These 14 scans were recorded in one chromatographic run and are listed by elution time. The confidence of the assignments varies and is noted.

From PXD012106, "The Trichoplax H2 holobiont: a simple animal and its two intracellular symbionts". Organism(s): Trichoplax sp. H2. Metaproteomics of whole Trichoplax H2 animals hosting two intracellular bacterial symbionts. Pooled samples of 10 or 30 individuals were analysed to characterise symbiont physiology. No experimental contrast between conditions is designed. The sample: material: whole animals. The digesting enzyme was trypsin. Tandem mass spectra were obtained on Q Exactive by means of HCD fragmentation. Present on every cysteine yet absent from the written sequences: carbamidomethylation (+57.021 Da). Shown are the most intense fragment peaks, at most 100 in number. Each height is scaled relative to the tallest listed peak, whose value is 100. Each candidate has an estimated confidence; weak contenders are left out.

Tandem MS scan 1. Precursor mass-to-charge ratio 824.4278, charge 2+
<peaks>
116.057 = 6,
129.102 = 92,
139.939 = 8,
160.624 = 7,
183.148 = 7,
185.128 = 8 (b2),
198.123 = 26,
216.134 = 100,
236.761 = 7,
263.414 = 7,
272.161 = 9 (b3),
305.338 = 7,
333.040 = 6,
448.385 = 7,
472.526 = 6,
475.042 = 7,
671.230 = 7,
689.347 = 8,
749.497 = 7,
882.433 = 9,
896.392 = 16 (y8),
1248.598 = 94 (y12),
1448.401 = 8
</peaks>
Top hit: LASKPIAATTSASNCR (probable)
Elemental formula: C67H118N22O24S

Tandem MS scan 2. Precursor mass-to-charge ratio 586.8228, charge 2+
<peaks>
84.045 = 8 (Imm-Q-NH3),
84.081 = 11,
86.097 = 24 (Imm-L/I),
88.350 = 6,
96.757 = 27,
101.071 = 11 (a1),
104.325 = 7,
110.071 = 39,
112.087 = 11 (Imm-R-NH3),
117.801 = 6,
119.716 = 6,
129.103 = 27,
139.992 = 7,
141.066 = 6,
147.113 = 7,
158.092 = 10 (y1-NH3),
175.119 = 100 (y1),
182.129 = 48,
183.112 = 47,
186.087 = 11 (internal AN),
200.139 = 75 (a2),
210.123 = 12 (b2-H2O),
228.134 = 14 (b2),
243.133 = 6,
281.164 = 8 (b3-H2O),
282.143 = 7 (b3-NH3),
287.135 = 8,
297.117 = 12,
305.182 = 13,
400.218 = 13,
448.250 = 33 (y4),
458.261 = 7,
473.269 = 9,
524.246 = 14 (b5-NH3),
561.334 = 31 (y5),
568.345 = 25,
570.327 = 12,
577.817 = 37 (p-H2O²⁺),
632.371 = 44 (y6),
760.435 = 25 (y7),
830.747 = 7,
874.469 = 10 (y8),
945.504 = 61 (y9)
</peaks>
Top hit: QVANQAITTAR (confident)
Elemental formula: C48H85N17O17

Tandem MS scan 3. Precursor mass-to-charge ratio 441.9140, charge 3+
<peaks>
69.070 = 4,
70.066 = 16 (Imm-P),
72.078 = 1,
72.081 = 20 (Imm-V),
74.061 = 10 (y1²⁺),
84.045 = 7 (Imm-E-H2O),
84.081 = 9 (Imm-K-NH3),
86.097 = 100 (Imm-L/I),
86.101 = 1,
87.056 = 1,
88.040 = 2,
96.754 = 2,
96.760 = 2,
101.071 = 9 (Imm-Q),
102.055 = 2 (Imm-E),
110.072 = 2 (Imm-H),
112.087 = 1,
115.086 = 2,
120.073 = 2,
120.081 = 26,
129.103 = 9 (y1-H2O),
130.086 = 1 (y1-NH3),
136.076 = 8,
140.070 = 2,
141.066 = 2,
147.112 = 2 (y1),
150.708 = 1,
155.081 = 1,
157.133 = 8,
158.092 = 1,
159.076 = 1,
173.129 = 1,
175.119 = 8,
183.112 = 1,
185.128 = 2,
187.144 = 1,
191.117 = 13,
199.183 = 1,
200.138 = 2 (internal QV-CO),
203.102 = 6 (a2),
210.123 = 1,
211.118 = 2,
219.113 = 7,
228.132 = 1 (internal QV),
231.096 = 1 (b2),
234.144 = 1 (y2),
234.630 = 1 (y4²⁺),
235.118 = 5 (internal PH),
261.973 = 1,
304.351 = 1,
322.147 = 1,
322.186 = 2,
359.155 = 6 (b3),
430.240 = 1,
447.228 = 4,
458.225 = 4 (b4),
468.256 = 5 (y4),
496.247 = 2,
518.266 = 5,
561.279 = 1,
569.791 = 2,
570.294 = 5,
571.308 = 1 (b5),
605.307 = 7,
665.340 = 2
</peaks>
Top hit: TEQVIITAPHSK (confident)
Elemental formula: C58H98N16O19

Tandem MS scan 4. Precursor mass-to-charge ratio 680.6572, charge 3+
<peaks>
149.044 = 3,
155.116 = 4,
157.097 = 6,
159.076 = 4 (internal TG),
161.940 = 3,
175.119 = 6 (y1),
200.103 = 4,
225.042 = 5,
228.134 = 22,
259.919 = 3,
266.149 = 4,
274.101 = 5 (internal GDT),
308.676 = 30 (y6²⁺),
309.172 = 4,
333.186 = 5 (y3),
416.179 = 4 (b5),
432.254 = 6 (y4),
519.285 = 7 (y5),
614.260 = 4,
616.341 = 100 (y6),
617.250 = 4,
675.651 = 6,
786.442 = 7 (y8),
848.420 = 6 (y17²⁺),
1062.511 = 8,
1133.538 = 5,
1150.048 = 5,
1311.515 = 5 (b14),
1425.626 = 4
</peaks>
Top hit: AGDTAPTHTCNGAGIPSVTGR (probable)
Elemental formula: C82H134N28O31S

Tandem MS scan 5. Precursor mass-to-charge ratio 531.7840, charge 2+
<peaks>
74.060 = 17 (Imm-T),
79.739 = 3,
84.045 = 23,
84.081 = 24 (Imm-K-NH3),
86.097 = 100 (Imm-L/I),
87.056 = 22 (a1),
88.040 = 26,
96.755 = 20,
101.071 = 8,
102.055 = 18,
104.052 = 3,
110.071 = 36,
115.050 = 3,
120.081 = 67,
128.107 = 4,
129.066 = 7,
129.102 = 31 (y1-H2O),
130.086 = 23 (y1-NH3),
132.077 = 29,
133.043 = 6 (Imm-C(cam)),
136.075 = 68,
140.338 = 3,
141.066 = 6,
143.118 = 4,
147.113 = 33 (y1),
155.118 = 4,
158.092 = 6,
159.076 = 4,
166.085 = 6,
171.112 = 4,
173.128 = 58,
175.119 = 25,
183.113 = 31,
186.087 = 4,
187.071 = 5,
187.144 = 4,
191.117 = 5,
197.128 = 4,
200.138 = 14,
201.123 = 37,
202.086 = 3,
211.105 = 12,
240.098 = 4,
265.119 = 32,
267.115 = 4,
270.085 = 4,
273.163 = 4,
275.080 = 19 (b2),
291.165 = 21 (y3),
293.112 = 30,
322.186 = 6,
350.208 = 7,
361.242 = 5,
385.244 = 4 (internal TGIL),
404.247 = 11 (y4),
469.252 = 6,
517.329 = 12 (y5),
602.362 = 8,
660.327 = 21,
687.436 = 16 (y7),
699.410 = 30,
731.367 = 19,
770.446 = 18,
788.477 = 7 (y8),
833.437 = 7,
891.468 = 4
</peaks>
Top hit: NCTGILIGSK (confident)
Elemental formula: C44H79N13O15S

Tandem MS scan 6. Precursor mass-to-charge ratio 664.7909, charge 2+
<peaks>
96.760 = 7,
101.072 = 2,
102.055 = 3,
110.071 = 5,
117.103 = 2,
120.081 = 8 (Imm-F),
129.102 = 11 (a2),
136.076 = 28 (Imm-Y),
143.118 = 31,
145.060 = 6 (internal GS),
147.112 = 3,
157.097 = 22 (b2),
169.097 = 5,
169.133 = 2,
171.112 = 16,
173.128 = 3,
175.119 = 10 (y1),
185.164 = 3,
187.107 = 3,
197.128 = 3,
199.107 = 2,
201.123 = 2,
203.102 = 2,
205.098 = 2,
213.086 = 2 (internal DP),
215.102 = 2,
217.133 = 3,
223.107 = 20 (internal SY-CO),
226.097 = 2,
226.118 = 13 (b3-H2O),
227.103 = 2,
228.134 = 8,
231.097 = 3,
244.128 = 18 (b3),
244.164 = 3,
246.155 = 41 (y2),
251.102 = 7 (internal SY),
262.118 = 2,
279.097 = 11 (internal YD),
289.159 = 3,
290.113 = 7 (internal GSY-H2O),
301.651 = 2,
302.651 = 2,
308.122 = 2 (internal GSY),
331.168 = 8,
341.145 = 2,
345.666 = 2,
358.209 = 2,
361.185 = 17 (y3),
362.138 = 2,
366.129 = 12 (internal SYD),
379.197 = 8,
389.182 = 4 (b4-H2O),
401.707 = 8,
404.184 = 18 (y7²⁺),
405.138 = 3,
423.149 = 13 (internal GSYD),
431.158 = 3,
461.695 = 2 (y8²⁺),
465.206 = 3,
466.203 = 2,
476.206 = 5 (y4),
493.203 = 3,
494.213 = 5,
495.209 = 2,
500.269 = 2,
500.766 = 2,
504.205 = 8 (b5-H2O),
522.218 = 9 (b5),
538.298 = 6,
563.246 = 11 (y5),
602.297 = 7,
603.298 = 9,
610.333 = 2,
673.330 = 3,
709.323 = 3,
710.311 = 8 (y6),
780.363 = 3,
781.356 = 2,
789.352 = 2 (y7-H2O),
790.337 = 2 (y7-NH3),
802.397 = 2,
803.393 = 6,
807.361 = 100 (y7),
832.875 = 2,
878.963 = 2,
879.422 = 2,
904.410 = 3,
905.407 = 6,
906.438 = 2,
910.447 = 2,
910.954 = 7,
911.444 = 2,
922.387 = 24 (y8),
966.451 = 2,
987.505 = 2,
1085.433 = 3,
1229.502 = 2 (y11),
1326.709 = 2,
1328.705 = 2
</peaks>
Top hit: VGSYDPFSDDAR (confident)
Elemental formula: C57H81N15O22

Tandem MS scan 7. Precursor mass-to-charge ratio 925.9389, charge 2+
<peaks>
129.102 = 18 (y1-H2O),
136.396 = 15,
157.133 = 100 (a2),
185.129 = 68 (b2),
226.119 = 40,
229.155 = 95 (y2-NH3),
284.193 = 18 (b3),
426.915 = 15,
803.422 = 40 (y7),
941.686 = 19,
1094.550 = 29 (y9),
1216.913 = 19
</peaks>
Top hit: ALVDDNEYQSNENIVK (probable)
Elemental formula: C78H123N21O31

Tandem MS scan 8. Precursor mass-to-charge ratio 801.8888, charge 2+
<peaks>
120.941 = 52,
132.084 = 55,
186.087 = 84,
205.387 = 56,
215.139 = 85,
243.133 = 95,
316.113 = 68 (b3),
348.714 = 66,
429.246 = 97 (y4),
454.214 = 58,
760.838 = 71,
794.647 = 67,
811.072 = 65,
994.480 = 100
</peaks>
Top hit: DAEM[Oxidation]PALEISTPQGK (possible)

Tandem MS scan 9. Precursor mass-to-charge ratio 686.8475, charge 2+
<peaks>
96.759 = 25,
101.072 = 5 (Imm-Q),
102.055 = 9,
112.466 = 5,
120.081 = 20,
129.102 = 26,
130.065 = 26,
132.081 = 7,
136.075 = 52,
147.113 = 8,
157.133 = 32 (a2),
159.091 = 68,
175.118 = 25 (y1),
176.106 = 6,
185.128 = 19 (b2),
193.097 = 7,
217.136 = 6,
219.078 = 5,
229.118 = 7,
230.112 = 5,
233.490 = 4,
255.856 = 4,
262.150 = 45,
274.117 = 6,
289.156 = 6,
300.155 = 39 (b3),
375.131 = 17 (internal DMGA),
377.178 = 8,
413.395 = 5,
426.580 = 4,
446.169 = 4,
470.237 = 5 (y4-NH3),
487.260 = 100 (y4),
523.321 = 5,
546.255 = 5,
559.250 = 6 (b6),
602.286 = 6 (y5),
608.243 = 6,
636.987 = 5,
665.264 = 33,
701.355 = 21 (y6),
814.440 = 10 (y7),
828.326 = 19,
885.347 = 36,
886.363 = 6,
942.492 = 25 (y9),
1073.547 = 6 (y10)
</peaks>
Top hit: AIDMGAIVDPSQR (confident)
Elemental formula: C57H97N17O20S

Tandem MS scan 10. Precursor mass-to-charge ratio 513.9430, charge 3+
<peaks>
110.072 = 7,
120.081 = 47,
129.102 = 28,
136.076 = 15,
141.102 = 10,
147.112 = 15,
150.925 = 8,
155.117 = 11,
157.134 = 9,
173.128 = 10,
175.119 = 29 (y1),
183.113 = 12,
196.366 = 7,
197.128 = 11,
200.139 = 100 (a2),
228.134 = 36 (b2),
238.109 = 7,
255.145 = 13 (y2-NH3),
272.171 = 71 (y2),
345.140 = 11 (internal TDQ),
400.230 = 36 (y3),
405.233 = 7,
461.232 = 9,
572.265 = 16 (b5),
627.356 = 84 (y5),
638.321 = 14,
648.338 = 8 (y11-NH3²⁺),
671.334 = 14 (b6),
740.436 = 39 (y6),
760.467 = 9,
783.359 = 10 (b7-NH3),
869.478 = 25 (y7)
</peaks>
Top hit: NLTDQVEINLQPR (confident)
Elemental formula: C65H110N20O23

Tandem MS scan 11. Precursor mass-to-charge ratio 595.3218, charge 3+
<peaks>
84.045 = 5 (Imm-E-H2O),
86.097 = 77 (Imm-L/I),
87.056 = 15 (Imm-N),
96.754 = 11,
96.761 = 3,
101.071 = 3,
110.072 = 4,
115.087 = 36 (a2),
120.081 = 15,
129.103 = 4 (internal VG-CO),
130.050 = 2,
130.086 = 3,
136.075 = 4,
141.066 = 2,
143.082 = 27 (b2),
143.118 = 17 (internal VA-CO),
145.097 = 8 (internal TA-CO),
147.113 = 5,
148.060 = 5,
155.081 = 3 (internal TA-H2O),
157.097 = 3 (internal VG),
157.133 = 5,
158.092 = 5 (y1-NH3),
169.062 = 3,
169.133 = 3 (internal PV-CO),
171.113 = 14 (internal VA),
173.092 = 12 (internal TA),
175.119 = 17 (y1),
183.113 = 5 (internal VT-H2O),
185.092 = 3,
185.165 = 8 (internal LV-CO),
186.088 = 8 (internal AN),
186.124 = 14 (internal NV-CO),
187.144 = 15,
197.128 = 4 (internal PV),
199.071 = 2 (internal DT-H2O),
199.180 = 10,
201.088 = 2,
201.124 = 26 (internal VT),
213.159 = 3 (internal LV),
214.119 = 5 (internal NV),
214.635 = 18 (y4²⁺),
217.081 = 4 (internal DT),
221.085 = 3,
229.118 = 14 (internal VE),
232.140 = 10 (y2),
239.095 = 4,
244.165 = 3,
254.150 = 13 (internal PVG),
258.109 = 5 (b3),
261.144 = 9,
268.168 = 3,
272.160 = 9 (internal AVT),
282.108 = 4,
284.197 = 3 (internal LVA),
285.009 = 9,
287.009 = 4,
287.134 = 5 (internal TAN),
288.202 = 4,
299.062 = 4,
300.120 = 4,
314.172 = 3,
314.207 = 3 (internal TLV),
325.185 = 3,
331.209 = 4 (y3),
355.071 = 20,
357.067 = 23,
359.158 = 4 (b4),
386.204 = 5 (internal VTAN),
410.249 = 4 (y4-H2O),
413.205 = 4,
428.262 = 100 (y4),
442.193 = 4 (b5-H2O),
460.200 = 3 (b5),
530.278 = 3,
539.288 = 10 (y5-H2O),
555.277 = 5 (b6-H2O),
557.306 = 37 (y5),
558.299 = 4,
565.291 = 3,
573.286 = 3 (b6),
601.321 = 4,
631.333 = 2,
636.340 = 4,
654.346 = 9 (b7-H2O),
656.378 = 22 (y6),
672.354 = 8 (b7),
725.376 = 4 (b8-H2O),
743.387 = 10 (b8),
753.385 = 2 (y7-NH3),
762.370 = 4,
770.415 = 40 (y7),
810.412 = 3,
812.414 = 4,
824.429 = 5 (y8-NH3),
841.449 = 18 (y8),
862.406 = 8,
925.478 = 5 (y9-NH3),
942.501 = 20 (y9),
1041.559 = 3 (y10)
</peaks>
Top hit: AADTTLVAVTANVEPVGR (confident)
Elemental formula: C76H130N22O27

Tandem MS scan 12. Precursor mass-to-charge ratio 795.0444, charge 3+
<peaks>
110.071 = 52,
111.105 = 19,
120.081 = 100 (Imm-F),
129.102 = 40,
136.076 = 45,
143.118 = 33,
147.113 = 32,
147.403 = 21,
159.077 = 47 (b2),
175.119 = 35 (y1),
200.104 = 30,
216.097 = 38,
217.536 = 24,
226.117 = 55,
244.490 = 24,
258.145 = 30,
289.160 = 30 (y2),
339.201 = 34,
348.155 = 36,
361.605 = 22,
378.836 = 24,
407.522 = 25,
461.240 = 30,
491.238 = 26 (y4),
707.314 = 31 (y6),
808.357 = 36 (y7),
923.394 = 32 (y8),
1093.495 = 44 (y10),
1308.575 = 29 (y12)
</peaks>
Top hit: SAAQFLESQISQGLDTSEAMNR (probable)
Elemental formula: C98H159N29O38S

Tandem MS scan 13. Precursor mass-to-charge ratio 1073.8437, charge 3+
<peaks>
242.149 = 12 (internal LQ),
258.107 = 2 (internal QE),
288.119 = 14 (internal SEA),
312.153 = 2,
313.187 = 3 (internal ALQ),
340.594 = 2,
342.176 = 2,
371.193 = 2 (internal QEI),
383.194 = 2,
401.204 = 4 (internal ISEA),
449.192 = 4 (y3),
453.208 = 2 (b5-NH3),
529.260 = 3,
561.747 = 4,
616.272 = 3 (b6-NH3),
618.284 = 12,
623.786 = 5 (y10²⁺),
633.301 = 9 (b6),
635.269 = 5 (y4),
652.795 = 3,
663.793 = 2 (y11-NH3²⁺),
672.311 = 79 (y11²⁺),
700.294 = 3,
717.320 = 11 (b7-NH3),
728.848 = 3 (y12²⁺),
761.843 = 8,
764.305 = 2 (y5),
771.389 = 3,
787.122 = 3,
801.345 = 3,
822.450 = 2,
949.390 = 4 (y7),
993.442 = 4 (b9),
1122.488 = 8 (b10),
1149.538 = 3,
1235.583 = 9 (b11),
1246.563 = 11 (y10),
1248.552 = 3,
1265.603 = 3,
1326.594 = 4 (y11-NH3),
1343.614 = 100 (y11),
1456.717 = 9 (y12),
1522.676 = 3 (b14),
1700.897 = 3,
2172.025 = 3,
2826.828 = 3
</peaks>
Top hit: LANNGYTMQEISEALQLPPSLANEWCNR (probable)
Elemental formula: C138H215N39O46S2

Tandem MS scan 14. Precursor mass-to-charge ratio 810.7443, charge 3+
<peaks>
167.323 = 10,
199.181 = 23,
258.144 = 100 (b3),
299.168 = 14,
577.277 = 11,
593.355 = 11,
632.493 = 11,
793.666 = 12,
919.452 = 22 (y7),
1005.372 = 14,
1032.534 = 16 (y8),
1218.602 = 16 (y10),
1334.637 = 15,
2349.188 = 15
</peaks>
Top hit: SGLIEWINALDGEITLEEHYK (possible)